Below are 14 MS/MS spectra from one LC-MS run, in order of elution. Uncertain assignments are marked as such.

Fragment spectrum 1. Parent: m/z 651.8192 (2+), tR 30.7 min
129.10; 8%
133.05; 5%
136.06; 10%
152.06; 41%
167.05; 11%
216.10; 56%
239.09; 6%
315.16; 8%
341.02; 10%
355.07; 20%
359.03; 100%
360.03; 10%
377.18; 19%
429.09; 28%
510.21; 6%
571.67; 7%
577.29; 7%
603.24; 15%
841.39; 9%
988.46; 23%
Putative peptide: TNVFYTGSAGTGK
Probability: 90%
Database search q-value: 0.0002
Explained peaks:
mz,ion
129.10,y1-H2O
216.10,b2
315.16,b3
577.29,y7
841.39,y9
988.46,y10

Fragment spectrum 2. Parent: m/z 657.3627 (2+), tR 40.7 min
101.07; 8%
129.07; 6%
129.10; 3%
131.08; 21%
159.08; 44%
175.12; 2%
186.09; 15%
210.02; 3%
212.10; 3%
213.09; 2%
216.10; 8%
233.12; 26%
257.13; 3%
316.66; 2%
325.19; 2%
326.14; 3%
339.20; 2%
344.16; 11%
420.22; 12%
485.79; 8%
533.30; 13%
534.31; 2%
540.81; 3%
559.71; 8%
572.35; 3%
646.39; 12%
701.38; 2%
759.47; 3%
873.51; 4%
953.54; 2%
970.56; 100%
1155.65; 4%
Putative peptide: QNTEEAKKLPR
Probability: 60%
Explained peaks:
mz,ion
101.07,a1
175.12,y1
326.14,b3-H2O
344.16,b3
485.79,y8²⁺
953.54,y8-NH3
970.56,y8

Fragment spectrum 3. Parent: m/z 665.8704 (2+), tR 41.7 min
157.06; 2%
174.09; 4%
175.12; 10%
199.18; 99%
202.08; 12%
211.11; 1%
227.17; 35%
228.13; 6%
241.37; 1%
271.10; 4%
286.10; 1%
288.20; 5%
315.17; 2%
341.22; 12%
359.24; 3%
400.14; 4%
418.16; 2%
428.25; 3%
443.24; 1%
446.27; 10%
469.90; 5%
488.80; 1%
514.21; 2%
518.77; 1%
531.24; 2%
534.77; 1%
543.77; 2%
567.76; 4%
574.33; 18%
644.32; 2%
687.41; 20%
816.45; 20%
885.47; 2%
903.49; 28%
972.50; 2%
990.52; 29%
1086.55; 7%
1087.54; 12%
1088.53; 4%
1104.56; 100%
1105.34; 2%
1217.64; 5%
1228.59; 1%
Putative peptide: LLNSIIQGSTER
Probability: 50%
Other contenders: LLNISIQGSTER (25%)
The order of two neighbouring residues is in doubt.
Explained peaks, assuming the first:
mz,ion
174.09,internal NS-CO
175.12,y1
199.18,a2
202.08,internal NS
227.17,b2
228.13,internal LN
315.17,internal LNS
341.22,b3
428.25,b4
443.24,y8-H2O²⁺
543.77,y10-H2O²⁺
885.47,y8-H2O
903.49,y8
972.50,y9-H2O
990.52,y9
1086.55,y10-H2O
1087.54,y10-NH3
1104.56,y10
1217.64,y11

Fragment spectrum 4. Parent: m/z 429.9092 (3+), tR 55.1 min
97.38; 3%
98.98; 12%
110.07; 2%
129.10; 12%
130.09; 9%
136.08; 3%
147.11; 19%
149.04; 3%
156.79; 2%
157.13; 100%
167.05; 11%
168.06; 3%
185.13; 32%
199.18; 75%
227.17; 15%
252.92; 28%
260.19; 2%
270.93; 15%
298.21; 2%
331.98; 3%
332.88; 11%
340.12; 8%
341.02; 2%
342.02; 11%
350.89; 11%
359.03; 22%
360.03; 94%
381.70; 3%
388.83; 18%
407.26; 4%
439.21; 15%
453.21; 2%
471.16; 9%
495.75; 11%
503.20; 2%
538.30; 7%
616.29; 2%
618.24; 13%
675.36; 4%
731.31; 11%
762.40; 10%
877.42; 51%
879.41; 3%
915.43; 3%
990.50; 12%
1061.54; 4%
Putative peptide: ILAERMIADGAK
Probability: 90%
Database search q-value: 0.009
Explained peaks:
mz,ion
129.10,y1-H2O
130.09,y1-NH3
147.11,y1
199.18,a2
227.17,b2
298.21,b3
495.75,y9²⁺
990.50,y9
1061.54,y10

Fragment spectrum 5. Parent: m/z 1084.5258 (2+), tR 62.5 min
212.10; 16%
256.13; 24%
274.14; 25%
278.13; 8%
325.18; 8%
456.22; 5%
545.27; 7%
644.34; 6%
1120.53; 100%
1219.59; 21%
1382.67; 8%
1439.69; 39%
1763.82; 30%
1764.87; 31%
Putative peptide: SSVMPNIGYVPGLTNNEYGR
Probability: 90%
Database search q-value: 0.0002
Explained peaks:
mz,ion
212.10,internal PN
256.13,b3-H2O
274.14,b3
325.18,internal PNI
456.22,internal MPNI
545.27,internal PNIGY
644.34,internal PNIGYV
1120.53,y10
1219.59,y11
1382.67,y12
1439.69,y13

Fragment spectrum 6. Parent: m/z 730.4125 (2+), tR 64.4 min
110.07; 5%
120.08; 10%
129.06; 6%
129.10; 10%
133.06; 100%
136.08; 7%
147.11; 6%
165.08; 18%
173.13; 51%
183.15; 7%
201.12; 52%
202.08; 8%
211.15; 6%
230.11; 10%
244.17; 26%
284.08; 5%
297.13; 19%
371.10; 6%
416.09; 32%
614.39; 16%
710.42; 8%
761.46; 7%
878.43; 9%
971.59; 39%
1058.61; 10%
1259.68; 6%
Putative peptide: SLNSSPLFGLSIPK
Probability: 99%
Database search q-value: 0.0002
Explained peaks:
mz,ion
120.08,Imm-F
129.10,y1-H2O
147.11,y1
173.13,a2
183.15,internal PL-CO
201.12,b2
202.08,internal NS
211.15,internal PL
244.17,y2
614.39,y6
971.59,y9
1058.61,y10

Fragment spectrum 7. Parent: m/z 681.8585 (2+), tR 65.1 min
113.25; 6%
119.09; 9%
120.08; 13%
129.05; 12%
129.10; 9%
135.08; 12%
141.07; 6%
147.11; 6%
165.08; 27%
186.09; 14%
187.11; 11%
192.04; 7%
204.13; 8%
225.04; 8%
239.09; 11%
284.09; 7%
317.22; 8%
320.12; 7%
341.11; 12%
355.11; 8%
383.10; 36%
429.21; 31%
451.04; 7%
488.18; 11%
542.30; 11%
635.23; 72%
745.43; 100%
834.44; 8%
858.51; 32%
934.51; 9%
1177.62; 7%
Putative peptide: ANDGFIPMSLIGK
Probability: 99%
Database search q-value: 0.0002
Explained peaks:
mz,ion
120.08,Imm-F
129.10,y1-H2O
147.11,y1
186.09,b2
187.11,y2-NH3
204.13,y2
284.09,b3-NH3
317.22,y3
320.12,internal DGF
341.11,b4-NH3
429.21,internal IPMS
488.18,b5-NH3
542.30,internal PMSLI
745.43,y7
858.51,y8
1177.62,y11

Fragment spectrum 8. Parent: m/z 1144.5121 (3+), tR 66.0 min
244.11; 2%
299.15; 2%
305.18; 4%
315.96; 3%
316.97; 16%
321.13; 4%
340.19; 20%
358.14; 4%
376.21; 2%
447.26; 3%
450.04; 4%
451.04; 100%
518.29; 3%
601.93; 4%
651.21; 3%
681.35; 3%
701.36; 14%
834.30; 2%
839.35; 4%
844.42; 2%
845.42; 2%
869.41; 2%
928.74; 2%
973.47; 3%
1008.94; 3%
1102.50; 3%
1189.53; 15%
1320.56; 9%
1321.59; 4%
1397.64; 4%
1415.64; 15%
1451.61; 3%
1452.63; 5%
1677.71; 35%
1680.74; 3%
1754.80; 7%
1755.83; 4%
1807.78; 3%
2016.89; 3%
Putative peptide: GWTDKLPTNEDGTPLEPEMMSEEYYAAASAK
Probability: 99%
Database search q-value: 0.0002
Explained peaks:
mz,ion
244.11,b2
305.18,y3
340.19,internal PLE
358.14,internal PEM
376.21,y4
447.26,y5
518.29,y6
681.35,y7
701.36,b6
839.35,y15²⁺
844.42,y8
845.42,y8+i
869.41,b16-NH3²⁺
973.47,y9
1008.94,y18²⁺
1102.50,y10
1189.53,y11
1320.56,y12
1397.64,b13-H2O
1415.64,b13
1451.61,y13
1677.71,y15
1754.80,b16
2016.89,y18

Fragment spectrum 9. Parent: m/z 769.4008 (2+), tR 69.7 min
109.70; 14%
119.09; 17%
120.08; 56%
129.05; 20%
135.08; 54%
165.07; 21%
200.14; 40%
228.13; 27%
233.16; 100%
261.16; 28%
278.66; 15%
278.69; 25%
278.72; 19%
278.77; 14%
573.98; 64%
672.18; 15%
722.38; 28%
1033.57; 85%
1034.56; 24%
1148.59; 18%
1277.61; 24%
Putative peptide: IFEDPTIIEAFSR
Probability: 90%
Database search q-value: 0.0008
Explained peaks:
mz,ion
120.08,Imm-F
233.16,a2
261.16,b2
722.38,y6
1033.57,y9
1148.59,y10

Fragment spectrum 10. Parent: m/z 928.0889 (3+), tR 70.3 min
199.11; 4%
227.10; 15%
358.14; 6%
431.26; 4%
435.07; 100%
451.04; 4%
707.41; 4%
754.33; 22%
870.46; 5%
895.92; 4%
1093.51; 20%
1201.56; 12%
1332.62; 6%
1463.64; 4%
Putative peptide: LPAGEDGNPLEPEMMSDEYYIAAAAK
Probability: 90%
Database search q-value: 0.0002
Explained peaks:
mz,ion
358.14,internal PEM
431.26,y5
707.41,y7
754.33,b8
870.46,y8
1093.51,b11
1201.56,y11
1332.62,y12
1463.64,y13

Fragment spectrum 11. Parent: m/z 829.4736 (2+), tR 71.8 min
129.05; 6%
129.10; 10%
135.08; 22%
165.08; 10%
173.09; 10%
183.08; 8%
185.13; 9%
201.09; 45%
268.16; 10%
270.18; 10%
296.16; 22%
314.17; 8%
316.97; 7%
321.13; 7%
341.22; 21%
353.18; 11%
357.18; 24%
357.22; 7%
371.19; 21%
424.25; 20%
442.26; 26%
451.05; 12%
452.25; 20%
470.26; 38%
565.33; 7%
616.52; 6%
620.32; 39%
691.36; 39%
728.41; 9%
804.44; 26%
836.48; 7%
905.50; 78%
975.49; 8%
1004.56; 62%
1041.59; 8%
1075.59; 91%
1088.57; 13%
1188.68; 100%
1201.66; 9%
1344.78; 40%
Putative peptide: EAIGVLAVTIASADSLK
Probability: 99%
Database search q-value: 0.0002
Explained peaks:
mz,ion
129.10,y1-H2O
173.09,a2
183.08,b2-H2O
185.13,internal AI
201.09,b2
270.18,internal IGV
296.16,b3-H2O
314.17,b3
341.22,internal AIGV
353.18,b4-H2O
371.19,b4
442.26,a5
452.25,b5-H2O
470.26,b5
565.33,b6-H2O
620.32,y6
691.36,y7
804.44,y8
836.48,b9-H2O
905.50,y9
1004.56,y10
1075.59,y11
1188.68,y12
1344.78,y14

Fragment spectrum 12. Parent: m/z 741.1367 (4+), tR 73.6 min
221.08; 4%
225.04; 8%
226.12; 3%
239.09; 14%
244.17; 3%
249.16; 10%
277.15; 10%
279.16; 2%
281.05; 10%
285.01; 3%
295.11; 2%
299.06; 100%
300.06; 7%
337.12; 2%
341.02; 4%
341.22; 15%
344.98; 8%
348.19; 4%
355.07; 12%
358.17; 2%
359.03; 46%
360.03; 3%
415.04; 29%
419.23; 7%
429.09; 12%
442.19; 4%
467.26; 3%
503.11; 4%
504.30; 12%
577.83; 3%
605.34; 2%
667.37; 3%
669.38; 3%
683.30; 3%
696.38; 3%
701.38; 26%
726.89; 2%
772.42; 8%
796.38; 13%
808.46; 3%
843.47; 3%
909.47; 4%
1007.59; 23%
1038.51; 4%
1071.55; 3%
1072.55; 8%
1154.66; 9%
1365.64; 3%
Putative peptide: TSHLDELIENANSVNGIFPQLQLSPPK
Probability: 90%
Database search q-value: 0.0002
Explained peaks:
mz,ion
244.17,y2
341.22,y3
504.30,y9²⁺
577.83,y10²⁺
683.30,b6
796.38,b7
909.47,b8
1007.59,y9
1038.51,b9
1154.66,y10

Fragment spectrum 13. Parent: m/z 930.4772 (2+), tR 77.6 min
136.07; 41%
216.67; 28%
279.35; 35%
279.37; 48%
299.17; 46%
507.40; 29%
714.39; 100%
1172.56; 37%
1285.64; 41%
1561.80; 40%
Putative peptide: QGLYIIDLDDPFTPPR
Probability: 90%
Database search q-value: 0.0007
Explained peaks:
mz,ion
136.07,Imm-Y
299.17,b3
714.39,y6
1172.56,y10
1285.64,y11
1561.80,y13

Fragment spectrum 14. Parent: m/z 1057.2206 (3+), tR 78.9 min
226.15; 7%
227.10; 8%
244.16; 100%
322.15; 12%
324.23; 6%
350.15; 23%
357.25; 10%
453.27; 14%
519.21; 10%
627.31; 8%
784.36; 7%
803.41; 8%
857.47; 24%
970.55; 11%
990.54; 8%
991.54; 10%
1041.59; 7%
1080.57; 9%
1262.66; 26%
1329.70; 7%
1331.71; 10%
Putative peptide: YWPIIEPSVSQQIVDGTNTALSENVAIPK
Probability: 60%
Explained peaks:
mz,ion
226.15,y2-H2O
227.10,internal EP
244.16,y2
322.15,a2
324.23,internal PII
350.15,b2
357.25,y3
453.27,internal PIIE
627.31,internal PSVSQQ
857.47,y8
970.55,y9
1041.59,y10

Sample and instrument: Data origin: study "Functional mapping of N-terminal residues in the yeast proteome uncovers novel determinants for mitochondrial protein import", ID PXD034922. The sample material stems from Saccharomyces cerevisiae. Sample details: strain: BY4741; material: cells; genotype: MAK3-protein A tagged; treatment: bait Mak3p (NatC); extract: IgG affinity purification of translating ribosomes (sel-TRAP). The protein sample was treated with trypsin for digestion. The fragmentation method was HCD, and the measurements were made on Q Exactive.